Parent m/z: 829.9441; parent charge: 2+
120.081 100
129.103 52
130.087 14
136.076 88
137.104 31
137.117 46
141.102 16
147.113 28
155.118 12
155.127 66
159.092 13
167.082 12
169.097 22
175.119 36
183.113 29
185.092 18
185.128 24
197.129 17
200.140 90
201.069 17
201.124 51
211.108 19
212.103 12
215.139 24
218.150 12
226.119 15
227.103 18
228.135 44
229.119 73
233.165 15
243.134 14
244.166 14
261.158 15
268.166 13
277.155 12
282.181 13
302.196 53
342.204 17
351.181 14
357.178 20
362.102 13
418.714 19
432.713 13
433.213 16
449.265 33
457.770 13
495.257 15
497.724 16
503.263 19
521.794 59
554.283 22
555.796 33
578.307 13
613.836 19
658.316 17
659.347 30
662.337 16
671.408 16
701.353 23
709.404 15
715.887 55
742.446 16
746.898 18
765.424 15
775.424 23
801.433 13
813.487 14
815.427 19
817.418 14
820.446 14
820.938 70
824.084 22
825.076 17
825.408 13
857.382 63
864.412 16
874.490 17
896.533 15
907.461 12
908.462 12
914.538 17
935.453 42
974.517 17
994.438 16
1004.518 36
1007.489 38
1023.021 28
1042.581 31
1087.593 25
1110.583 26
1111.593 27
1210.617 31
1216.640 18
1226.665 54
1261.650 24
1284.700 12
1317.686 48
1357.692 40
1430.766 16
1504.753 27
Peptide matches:
1. EVITEITR(+10.01)EEFFK(+8.01) (prob. 0.99)
Modifications: a heavy SILAC label on R8 and a heavy SILAC label on K13
Precursor error: +3.3 ppm
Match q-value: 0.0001
Precursor neutral mass: 1657.874 Da
Residues the ladder does not order: T7-E9
Assignments:
  120.08 F immonium
  137.12 y1-H2O
  155.13 y1
  201.12 a2
  211.11 b2-H2O
  229.12 b2
  302.20 y2
  342.20 b3
  449.27 y3
  554.28 b5-H2O
  578.31 y4
  659.35 y10²⁺
  715.89 y11²⁺
  765.42 y12²⁺
  820.94 prec-H2O²⁺
  974.52 y7
  1087.59 y8
  1210.62 b10
  1216.64 y9
  1317.69 y10
  1357.69 b11
  1430.77 y11
  1504.75 b12

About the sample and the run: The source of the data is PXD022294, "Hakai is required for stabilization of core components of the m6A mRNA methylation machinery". Sample: Drosophila melanogaster. Sample conditions: strain: S2R+; material: cells; silac mix: Hakai knockdown (heavy) vs lacZ control knockdown (light), forward. For digestion, trypsin was used. The mass spectrometer used was Q Exactive Plus, with HCD as the fragmentation method.